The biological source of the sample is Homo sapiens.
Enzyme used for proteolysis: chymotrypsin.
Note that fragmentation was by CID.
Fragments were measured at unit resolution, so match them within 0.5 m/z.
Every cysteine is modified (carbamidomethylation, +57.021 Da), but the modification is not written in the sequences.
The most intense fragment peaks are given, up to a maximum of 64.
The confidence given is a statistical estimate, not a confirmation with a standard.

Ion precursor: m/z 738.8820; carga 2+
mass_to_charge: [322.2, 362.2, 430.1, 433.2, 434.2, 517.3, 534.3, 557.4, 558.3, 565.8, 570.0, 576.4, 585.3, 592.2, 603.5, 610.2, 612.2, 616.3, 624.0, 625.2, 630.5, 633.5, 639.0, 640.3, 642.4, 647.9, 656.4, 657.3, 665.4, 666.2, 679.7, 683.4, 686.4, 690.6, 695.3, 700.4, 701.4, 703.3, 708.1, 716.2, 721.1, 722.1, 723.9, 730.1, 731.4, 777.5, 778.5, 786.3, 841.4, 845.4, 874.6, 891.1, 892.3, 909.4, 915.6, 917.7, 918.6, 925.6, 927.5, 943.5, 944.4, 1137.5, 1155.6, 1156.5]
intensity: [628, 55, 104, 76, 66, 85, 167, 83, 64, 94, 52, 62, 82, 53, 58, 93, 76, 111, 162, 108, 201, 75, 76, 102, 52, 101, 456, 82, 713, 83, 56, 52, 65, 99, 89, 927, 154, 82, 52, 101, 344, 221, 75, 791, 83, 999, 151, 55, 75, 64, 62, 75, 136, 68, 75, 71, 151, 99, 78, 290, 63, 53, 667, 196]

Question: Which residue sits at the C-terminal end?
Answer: F = phenylalanine.

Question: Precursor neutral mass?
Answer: Neutral mass: 1475.749 Da; formula: (m/z − 1.00728) × 2.

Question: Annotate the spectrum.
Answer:
y2	322.2
y4-NH3	517.3
y4	534.3
a5	557.4
b5	585.3
y5-NH3 or y11-H2O++	616.3
y5	633.5
b12++	656.4
b6-NH3	683.4
b6	700.4
b6 iso1	701.4
precursor-H2O++	730.1
y7	777.5
y7 iso1	778.5
y8-H2O	874.6
y8	892.3
a9	915.6
b9-H2O	925.6
b9	943.5
b9 iso1	944.4
b11	1155.6
b11 iso1	1156.5

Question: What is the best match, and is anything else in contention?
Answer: KVSNRDSGVPDRF (secure)